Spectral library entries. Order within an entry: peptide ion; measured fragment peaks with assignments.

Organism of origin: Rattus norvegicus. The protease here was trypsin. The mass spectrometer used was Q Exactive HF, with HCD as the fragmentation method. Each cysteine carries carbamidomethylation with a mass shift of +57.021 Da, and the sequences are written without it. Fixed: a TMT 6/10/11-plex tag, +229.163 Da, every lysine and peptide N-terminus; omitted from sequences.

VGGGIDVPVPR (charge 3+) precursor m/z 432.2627
102.055 / 4
110.071 / 4
120.081 / 20
133.061 / 5
136.076 / 4
140.082 / 3
145.097 / 4
169.134 / 16 = internal-VP-CO
173.092 / 4
175.119 / 10 = y1
187.108 / 9
197.128 / 10 = internal-VP
212.139 / 2
215.120 / 3
229.119 / 3 = internal-ID
230.147 / 2
230.171 / 28 = cleaved tag
234.651 / 17 = y4^2+
248.181 / 4
255.146 / 23 = y2-NH3
272.172 / 35 = y2
272.203 / 2
301.244 / 3 = a1
314.186 / 9
329.239 / 8 = b1
342.181 / 3
343.255 / 2
371.241 / 8 = y3
372.733 / 4
376.276 / 35
386.257 / 3 = b2
415.093 / 23
428.252 / 4
434.262 / 5
443.280 / 6 = b3
444.272 / 3
458.283 / 6
468.294 / 100 = y4
472.309 / 4 = a4
477.303 / 4
487.309 / 7
499.302 / 2
500.304 / 45 = b4
504.337 / 6
505.306 / 35
523.345 / 12
545.294 / 4
556.324 / 2
567.360 / 9 = y5
576.356 / 12
585.393 / 8 = a5
613.388 / 14 = b5
618.381 / 12
628.330 / 2
637.358 / 3
646.340 / 3
656.428 / 4
677.404 / 4
682.392 / 8 = y6
701.418 / 6
708.475 / 3
709.462 / 2
727.417 / 3
728.415 / 78 = b6
Est. probability: 0.99

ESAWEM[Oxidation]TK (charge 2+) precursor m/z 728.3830
102.055 / 1 = immonium E
110.072 / 7
136.076 / 2
141.102 / 2
169.097 / 2
175.119 / 6
210.087 / 3
230.171 / 18 = cleaved tag
238.083 / 4
248.181 / 9
276.166 / 4
282.144 / 2
317.203 / 1
331.218 / 3 = a1
338.145 / 2
359.214 / 7 = b1
376.277 / 9 = y1
436.257 / 4
446.246 / 2 = b2
460.287 / 2
477.322 / 3 = y2
488.246 / 1
516.294 / 2
517.284 / 5 = b3
534.343 / 2
560.360 / 2 = y3-CH4SO
624.353 / 2 = y3
653.366 / 2
653.853 / 4
663.367 / 2
675.363 / 3 = a4
687.376 / 3
688.362 / 2
689.398 / 2 = y4-CH4SO
694.918 / 6
695.916 / 18
696.384 / 100 = precursor-CH4SO^2+
703.361 / 3 = b4
707.370 / 2
718.890 / 3
719.380 / 6 = precursor-H2O^2+
719.873 / 5 = precursor-NH3^2+
753.394 / 2 = y4
765.402 / 2
774.453 / 2
804.407 / 2 = a5
832.412 / 3 = b5
871.509 / 5
875.480 / 2 = y5-CH4SO
891.452 / 2
905.491 / 2
939.473 / 1 = y5
1033.544 / 3
1034.532 / 2
1097.537 / 2 = y7
1233.642 / 3
1234.640 / 5
1235.632 / 5
1238.614 / 2
1281.611 / 2
1297.623 / 2
1298.634 / 5
1300.612 / 5
1301.633 / 3
Est. probability: 0.99

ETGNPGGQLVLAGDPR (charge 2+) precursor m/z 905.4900
100.607 / 1
100.662 / 1
107.967 / 1
110.072 / 2
138.055 / 4
144.065 / 3
168.066 / 2
175.119 / 6 = y1
186.076 / 6
204.087 / 5
218.316 / 2
230.170 / 7 = cleaved tag
248.181 / 9
254.161 / 2 = y2-H2O
255.145 / 4 = y2-NH3
272.172 / 100 = y2
274.092 / 1
314.083 / 1
329.239 / 2
359.213 / 4 = b1
376.276 / 2
458.282 / 1
460.261 / 2 = b2
517.284 / 2 = b3
603.330 / 1 = a4
631.327 / 9 = b4
668.365 / 3
668.617 / 4
719.143 / 4
719.387 / 8
719.630 / 4
759.901 / 3
760.155 / 1
785.400 / 1 = b6
808.429 / 3
808.763 / 3
809.102 / 1
842.545 / 2
873.965 / 2
883.484 / 2
884.473 / 1
888.506 / 1
890.508 / 4
890.825 / 12
891.153 / 19
891.479 / 9
891.814 / 3
896.985 / 2
897.483 / 3
908.489 / 2
958.844 / 2
959.179 / 1
970.493 / 3
1083.564 / 3 = b9
1179.643 / 3 = y12
1182.639 / 4 = b10
1258.659 / 1
1295.735 / 2
1296.716 / 2
1366.761 / 2 = b12
1521.782 / 2 = b14-NH3
1538.806 / 21 = b14
1652.836 / 1
1654.854 / 1
Est. probability: 0.99

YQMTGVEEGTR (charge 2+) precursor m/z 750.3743
102.055 / 15 = immonium E
110.072 / 23
112.087 / 10 = immonium R-NH3
136.076 / 14 = immonium Y
158.093 / 13 = y1-NH3
175.119 / 63 = y1
217.994 / 16
218.020 / 18
230.171 / 100 = cleaved tag
248.182 / 28
254.151 / 14
301.208 / 22
316.161 / 11 = y3-NH3
333.188 / 37 = y3
358.229 / 11
365.240 / 11 = a1
376.276 / 40
393.233 / 31 = b1
411.721 / 13
428.713 / 16
438.270 / 10
445.264 / 46
457.228 / 18
461.256 / 16
462.231 / 15 = y4
462.272 / 26
491.737 / 15
500.742 / 13
507.319 / 10
521.290 / 19 = b2
556.255 / 22
599.335 / 31
600.789 / 17
615.329 / 24
622.392 / 25
636.430 / 10
643.326 / 67
652.341 / 13 = b3
653.327 / 13
687.354 / 15
707.357 / 21
717.899 / 30
718.390 / 20
718.887 / 34
722.439 / 12
728.370 / 10
733.350 / 19
740.893 / 10
741.364 / 18 = precursor-H2O^2+
741.865 / 19 = precursor-NH3^2+
810.401 / 16 = b5
848.419 / 12 = y8
856.418 / 19
909.472 / 17 = b6
913.448 / 14
1038.505 / 25 = b7
1107.505 / 24 = y10
1129.518 / 42
1167.556 / 14 = b8
1200.580 / 16
1270.583 / 12
1341.629 / 24
1342.627 / 44
1382.663 / 12
Est. probability: 0.99

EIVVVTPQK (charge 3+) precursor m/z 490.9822
101.072 / 3 = immonium Q
110.072 / 14
115.087 / 5
120.081 / 8
136.076 / 18
171.112 / 3 = internal-TP-CO
173.128 / 4 = internal-VT-CO
175.156 / 3
177.087 / 9
198.124 / 3 = internal-PQ-CO
199.108 / 3 = internal-TP
201.124 / 8 = internal-VT
226.119 / 7 = internal-PQ
230.171 / 38 = cleaved tag
244.158 / 4 = y2-NH3^2+
252.670 / 4 = y2^2+
292.685 / 10 = y3-NH3^2+
301.197 / 57 = y3^2+
304.286 / 4
343.254 / 3
344.213 / 3
345.202 / 3
351.721 / 6 = y4^2+
359.212 / 11 = b1
375.273 / 4
376.276 / 93 = y1
377.231 / 9
377.286 / 12
393.236 / 6
429.265 / 3
433.296 / 3
435.779 / 4
444.303 / 3 = a2
472.299 / 28 = b2
473.293 / 16
484.977 / 4 = precursor-H2O^3+
485.309 / 4 = precursor-NH3^3+
487.307 / 11 = y2-NH3
489.357 / 5
504.335 / 40 = y2
540.302 / 12
543.368 / 6 = a3
570.362 / 4
571.365 / 77 = b3
573.362 / 4
576.388 / 7
600.390 / 3
601.388 / 95 = y3
642.436 / 5 = a4
644.383 / 6
650.374 / 3
658.858 / 4
669.428 / 4
670.435 / 100 = b4
691.912 / 3
702.438 / 12 = y4
703.346 / 7
757.471 / 6
768.491 / 3
769.503 / 42 = b5
786.403 / 3
804.415 / 3
826.525 / 4
870.551 / 9 = b6
Est. probability: 0.99

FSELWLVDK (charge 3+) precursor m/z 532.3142
102.056 / 3 = immonium E
110.072 / 100
110.081 / 3
120.081 / 10 = immonium F
133.086 / 21
136.076 / 7
156.077 / 15
159.092 / 46 = immonium W
160.112 / 3
169.134 / 9
175.119 / 3
177.113 / 7
183.149 / 3
185.166 / 5
187.087 / 7
197.130 / 3
216.970 / 6
217.134 / 4
230.171 / 15 = cleaved tag
245.129 / 4
248.181 / 25
272.176 / 3
298.177 / 3
304.287 / 3
307.203 / 3
332.161 / 10
343.255 / 3
345.204 / 9
376.276 / 43 = y1
392.233 / 4
404.731 / 3
413.736 / 4
417.248 / 6
427.234 / 4
445.246 / 35
447.315 / 4
456.339 / 4
489.359 / 5
491.304 / 44 = y2
493.283 / 19
518.804 / 3
529.361 / 3
530.337 / 6
558.329 / 46
590.372 / 38 = y3
592.353 / 10
593.312 / 22 = b3
655.383 / 9
678.399 / 3
684.431 / 4
688.395 / 3 = b4-H2O
689.404 / 66
703.459 / 10 = y4
704.453 / 4
706.399 / 44 = b4
763.412 / 4
768.466 / 3
787.421 / 3
797.518 / 8
864.476 / 5
876.505 / 3
892.479 / 24 = b5
964.434 / 3
1005.572 / 6 = b6
Est. probability: 0.99